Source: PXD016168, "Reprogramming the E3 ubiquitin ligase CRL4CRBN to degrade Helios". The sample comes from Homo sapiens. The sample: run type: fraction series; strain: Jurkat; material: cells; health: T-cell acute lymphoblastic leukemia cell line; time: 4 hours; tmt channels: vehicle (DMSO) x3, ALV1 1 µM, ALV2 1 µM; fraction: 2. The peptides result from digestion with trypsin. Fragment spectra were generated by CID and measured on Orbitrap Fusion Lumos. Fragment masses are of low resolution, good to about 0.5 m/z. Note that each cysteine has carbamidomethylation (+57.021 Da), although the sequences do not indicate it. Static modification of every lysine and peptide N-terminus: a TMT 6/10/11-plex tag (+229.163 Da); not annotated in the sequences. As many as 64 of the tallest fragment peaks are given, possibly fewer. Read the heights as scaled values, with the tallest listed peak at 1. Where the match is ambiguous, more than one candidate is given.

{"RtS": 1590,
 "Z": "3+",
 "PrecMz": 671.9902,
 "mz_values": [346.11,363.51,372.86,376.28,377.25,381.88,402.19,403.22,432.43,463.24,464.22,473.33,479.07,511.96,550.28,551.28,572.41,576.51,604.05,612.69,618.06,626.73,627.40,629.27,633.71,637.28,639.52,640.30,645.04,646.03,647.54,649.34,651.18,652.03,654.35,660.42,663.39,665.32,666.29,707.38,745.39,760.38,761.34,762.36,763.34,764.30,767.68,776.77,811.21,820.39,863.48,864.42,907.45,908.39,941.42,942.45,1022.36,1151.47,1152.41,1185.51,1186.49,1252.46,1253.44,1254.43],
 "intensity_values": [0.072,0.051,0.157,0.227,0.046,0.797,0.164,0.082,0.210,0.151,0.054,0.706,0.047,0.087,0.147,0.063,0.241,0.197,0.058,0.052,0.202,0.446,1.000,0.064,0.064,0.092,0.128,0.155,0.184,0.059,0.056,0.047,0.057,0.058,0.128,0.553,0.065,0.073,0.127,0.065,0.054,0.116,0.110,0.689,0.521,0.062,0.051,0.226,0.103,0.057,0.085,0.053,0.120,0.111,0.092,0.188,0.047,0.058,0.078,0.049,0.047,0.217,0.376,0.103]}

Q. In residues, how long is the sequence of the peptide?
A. Peptide length = 14 residues.

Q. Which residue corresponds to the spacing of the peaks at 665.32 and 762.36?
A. Here the gap is 97.04, a match for proline (P) with its residue mass of 97.05.

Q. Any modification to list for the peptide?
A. Reportable modification: yes; oxidation on M6.

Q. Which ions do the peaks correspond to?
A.
m/z 376.28: y1
m/z 463.24: y2
m/z 550.28: y3
m/z 665.32: y4
m/z 762.36: y5
m/z 381.88: y5(2+)
m/z 863.48: y6
m/z 432.43: y6(2+)
m/z 629.27: b4
m/z 760.38: b5
m/z 907.45: b6
m/z 1022.36: b7
m/z 511.96: b7(2+)
m/z 1151.47: b8
m/z 576.51: b8(2+)
m/z 1252.46: b9
m/z 626.73: b9(2+)
m/z 776.77: b12(2+)
m/z 745.39: y5-NH3
m/z 377.25: y1 13C
m/z 464.22: y2 13C
m/z 551.28: y3 13C
m/z 864.42: y6 13C

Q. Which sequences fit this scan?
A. AQEAMM(+15.99)DETPDSSK
Est. probability: 0.85
Could also be: AQEAM(+15.99)MDETPDSSK (confidence 0.10)
The peaks do not settle the modification site.

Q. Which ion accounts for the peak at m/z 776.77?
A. The peak at m/z 776.77 is b12(2+): the first 12 residues (AQEAMMDETPDS), charge 2+.

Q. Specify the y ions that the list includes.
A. y1, y2, y3, y4, y5 and y6.

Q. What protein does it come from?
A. Lysine-specific demethylase 5A (KDM5A, P29375), residues 860 to 873.

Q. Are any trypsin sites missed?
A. None.